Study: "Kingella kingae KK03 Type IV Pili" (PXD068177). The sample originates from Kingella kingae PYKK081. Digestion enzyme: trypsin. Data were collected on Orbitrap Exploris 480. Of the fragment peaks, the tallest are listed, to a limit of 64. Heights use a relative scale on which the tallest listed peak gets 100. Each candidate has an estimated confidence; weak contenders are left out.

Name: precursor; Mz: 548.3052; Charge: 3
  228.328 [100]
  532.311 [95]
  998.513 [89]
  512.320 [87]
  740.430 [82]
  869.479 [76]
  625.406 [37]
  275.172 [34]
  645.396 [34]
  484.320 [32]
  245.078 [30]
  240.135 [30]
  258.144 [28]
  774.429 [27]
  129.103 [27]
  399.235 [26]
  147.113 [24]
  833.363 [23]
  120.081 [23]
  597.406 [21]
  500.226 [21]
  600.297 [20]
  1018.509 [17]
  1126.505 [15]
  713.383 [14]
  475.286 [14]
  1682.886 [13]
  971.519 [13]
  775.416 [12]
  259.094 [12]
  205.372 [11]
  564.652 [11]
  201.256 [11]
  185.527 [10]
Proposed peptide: RLELIDEEIGSLQK, probability 99%
Elemental formula: C71H123N19O25
Monoisotopic mass: 1641.8938 Da
Mass error: +0.0 ppm
Bond coverage: 10 of 13
Source protein: Chaperone protein ClpB (clpB, A0AAX2J6K0)
Taxon: Kingella kingae
Neutral mass: 1641.894 Da
Ions assigned:
ion	m/z
y5	532.311
b8	998.513
b4	512.320
b6	740.430
b7	869.479
b5	625.406
y2	275.172
y6	645.396
int DE	245.078
y2-NH3	258.144
y7	774.429
y1-H2O	129.103
b3	399.235
y1	147.113
a5	597.406
y9	1018.509
y4	475.286
int EE	259.094